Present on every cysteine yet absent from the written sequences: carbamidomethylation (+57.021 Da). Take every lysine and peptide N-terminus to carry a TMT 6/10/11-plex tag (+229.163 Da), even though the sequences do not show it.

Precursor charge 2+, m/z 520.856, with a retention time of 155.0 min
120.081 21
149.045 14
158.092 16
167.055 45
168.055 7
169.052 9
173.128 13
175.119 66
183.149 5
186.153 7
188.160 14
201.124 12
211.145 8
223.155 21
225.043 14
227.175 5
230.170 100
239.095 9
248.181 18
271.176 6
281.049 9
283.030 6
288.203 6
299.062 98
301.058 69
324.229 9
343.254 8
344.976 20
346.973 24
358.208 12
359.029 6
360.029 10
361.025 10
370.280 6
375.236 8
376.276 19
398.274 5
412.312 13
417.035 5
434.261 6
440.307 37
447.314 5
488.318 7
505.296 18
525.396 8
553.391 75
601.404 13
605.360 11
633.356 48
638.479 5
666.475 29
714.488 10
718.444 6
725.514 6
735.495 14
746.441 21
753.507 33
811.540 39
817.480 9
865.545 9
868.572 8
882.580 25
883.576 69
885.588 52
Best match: LPLISLR
ID confidence: tentative
Lower-ranked matches: IPLLSIR (tentative); LPLLSLR (speculative)
I/L variants: identical fragment masses.
Neutral mass: 1039.697 Da
Identified fragments (top candidate): y1-NH3 (158.092), y1 (175.119), intact tag (230.170), y2-NH3 (271.176), y2 (288.203), internal PLI (324.229), b1 (343.254), y3-NH3 (358.208), y3 (375.236), a2 (412.312), b2 (440.307), y4 (488.318), a3 (525.396), b3 (553.391), y5 (601.404), a4 (638.479), b4 (666.475), a5 (725.514), b5-H2O (735.495), b5 (753.507)

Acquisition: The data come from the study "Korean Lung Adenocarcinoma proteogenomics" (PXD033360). Organism(s): Homo sapiens. Sample conditions: material: lung tissue; clinical group: never-smoker lung adenocarcinoma without EGFR or ALK alteration; extract: tryptic peptides, high-pH reversed-phase fraction, global proteome; fraction: 10. Digestion enzyme: trypsin. Mass spectrometer: Q Exactive. Fragmentation method: HCD.